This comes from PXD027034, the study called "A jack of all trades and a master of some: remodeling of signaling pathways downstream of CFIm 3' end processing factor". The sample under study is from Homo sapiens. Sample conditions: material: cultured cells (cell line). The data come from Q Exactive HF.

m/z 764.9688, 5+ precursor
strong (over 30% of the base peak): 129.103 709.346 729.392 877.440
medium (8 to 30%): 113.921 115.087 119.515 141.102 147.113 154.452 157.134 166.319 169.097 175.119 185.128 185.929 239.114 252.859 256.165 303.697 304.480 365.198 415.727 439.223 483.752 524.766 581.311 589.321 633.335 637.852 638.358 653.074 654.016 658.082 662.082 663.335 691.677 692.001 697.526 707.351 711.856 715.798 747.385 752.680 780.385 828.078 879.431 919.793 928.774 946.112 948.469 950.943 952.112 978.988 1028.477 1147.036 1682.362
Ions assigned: -
Sequences that fit: none found